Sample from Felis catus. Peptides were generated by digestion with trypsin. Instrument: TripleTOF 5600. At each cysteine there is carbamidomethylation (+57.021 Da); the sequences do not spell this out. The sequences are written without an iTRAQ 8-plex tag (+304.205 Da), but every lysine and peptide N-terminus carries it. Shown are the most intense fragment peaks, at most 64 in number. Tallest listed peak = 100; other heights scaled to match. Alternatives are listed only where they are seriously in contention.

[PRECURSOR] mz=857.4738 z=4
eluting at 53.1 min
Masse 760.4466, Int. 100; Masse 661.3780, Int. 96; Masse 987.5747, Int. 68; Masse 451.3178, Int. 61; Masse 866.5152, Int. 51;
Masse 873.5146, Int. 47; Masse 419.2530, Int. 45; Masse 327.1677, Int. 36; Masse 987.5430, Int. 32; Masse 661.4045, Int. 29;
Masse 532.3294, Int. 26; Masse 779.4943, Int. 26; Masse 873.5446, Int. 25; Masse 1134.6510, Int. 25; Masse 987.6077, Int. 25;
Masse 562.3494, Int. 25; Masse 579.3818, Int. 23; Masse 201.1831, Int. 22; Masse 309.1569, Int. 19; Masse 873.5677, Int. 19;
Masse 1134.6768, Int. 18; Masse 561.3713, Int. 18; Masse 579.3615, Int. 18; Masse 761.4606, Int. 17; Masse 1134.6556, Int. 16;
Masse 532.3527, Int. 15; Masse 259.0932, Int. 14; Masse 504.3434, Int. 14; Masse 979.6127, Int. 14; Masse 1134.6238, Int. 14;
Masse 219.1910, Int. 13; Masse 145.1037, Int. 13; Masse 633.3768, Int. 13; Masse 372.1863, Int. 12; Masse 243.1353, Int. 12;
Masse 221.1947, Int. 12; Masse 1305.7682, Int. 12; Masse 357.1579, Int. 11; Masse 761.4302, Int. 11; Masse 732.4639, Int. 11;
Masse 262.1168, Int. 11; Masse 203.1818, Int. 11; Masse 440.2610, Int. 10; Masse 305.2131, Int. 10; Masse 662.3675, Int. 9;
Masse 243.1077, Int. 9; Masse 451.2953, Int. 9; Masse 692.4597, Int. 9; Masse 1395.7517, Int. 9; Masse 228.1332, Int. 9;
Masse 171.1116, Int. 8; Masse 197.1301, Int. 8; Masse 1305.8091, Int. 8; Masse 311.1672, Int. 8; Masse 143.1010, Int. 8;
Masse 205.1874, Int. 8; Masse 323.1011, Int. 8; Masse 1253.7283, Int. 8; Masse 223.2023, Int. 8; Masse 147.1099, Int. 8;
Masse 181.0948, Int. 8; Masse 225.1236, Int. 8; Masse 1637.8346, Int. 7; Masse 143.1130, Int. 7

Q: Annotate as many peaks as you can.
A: 451.3178 -> y1, 579.3818 -> y2, 692.4597 -> y3, 779.4943 -> y4, 866.5152 -> y5, 979.6127 -> y6, 1305.7682 -> y9, 419.2530 -> b1, 532.3294 -> b2, 661.3780 -> b3, 760.4466 -> b4, 873.5446 -> b5, 987.5747 -> b6, 1134.6510 -> b7, 1395.7517 -> b9, 1637.8346 -> b11, 562.3494 -> y2-NH3, 504.3434 -> a2, 633.3768 -> a3, 225.1236 -> internal-LE-H2O, 228.1332 -> internal-LN, 243.1077 -> internal-NQ, 243.1353 -> internal-LE, 259.0932 -> internal-EE, 262.1168 -> internal-NF, 309.1569 -> internal-PTQ-H2O, 327.1677 -> internal-PTQ, 305.2131 -> cleaved tag

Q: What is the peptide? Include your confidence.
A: NLEVLNFFNNQIEELPTQISSLQK
Probability: 99%

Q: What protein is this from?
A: Disease resistance R13L4/SHOC-2-like LRR domain-containing protein (RSU1, A0ABI7YT75), residues 64 to 87.

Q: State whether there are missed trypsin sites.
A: Missed sites: 0.